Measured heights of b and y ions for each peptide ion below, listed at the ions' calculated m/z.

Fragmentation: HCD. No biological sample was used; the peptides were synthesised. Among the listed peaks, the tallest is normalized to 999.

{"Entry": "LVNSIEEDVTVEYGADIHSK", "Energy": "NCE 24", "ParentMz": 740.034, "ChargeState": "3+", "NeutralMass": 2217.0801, "masses": [147.113, 213.160, 234.145, 327.203, 371.204, 414.235, 445.722, 484.288, 510.243, 527.319, 599.315, 610.301, 656.361, 659.836, 670.352, 717.349, 727.373, 781.870, 846.392, 890.437, 900.431, 902.934, 946.450, 999.499, 1003.471, 1019.479, 1036.495, 1053.005, 1100.547, 1118.548, 1219.595, 1318.664, 1433.691, 1562.733], "heights": [30, 400, 50, 90, 50, 70, 40, 50, 20, 30, 40, 20, 20, 20, 50, 30, 250, 90, 350, 170, 30, 200, 190, 40, 999, 230, 20, 70, 20, 100, 150, 20, 30, 20], "ann": ["y1", "b2", "y2", "b3", "y3", "b4", "y8++", "y4", "y9++", "b5", "y5", "y11++", "b6", "y12++", "y6", "y13++", "y7", "y14++", "y15++", "y8", "b8", "y16++", "y17++", "b9", "y18++", "y9", "b19++", "y19++", "b10", "y10", "y11", "y12", "y13", "y14"]}

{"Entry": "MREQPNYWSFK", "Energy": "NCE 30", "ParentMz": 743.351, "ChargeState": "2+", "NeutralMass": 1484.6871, "masses": [147.113, 288.149, 294.181, 381.213, 417.191, 460.208, 545.250, 553.248, 567.293, 596.764, 730.356, 756.346, 919.409, 941.452, 1105.488, 1192.520, 1339.589], "heights": [809, 70, 999, 889, 100, 330, 490, 240, 370, 250, 100, 380, 919, 470, 859, 849, 460], "ann": ["y1", "b2", "y2", "y3", "b3", "b7++", "b4", "b8++", "y4", "b9++", "y5", "b6", "b7", "y7", "b8", "b9", "b10"]}

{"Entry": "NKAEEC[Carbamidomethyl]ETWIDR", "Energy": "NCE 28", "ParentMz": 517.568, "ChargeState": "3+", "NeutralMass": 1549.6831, "masses": [175.119, 202.119, 243.145, 290.146, 295.158, 314.182, 345.682, 366.653, 403.230, 431.174, 443.225, 481.698, 490.219, 572.267, 589.309, 690.357, 718.827, 732.298, 819.400, 861.341, 962.388, 979.430, 1148.468], "heights": [170, 10, 120, 230, 130, 60, 100, 40, 849, 40, 130, 90, 20, 230, 999, 689, 20, 160, 180, 190, 140, 30, 20], "ann": ["y1", "y3++", "b2", "y2", "y4++", "b3", "y5++", "b6++", "y3", "b7++", "b4", "b8++", "y7++", "b5", "y4", "y5", "y11++", "b6", "y6", "b7", "b8", "y7", "b9"]}

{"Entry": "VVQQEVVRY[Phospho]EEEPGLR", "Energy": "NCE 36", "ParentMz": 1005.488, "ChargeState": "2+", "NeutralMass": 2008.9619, "masses": [175.119, 199.144, 288.203, 327.203, 442.277, 571.320, 584.304, 700.362, 713.840, 778.361, 829.405, 955.954, 1072.435, 1310.614, 1439.657, 1568.699], "heights": [310, 50, 20, 60, 999, 160, 70, 90, 90, 20, 20, 40, 30, 70, 100, 120], "ann": ["y1", "b2", "y2", "b3", "y4", "y5", "b5", "y6", "y11++", "y12++", "y7", "y15++", "y8", "b10", "b11", "b12"]}